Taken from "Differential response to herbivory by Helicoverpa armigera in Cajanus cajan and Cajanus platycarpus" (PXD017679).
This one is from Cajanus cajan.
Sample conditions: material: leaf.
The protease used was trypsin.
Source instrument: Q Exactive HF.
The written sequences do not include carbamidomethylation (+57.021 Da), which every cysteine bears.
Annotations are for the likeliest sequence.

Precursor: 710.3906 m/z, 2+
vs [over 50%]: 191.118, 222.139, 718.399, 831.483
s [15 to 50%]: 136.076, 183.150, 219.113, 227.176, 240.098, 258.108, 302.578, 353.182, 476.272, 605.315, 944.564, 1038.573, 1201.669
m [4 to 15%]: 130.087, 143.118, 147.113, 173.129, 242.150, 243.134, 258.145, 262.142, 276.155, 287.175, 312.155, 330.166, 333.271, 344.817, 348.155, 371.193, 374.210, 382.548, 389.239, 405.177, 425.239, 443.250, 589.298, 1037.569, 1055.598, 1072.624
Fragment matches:
m/z 147.11: y1 +K
m/z 276.16: y2 +E
m/z 389.24: y3 +L
m/z 476.27: y4 +S
m/z 605.32: y5 +E
m/z 718.40: y6 +I
m/z 831.48: y7 +L
m/z 944.56: y8 +L
m/z 1072.62: y9 +Q
m/z 1201.67: y10 +E
m/z 219.11: b2 +AF
m/z 348.16: b3 +E
m/z 589.30: b5 +QL
m/z 130.09: y1-NH3
m/z 258.15: y2-H2O
m/z 1055.60: y9-NH3
m/z 191.12: a2
m/z 227.18: internal LL
m/z 240.10: internal EQ-H2O
m/z 242.15: internal QL
m/z 243.13: internal IE
m/z 258.11: internal EQ
m/z 312.16: internal IES-H2O
m/z 330.17: internal IES
m/z 353.18: internal EQL-H2O
m/z 371.19: internal EQL
m/z 405.18: internal FEQ
m/z 443.25: internal LIES
Rank 1: AFEQLLIESLEK (0.99)
Molecular formula: C65H106N14O21 | Calculated mass: 1418.7657 Da | Error: +0.7 ppm | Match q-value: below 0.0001 | Species: Cajanus cajan | Observed mass: 1418.767 Da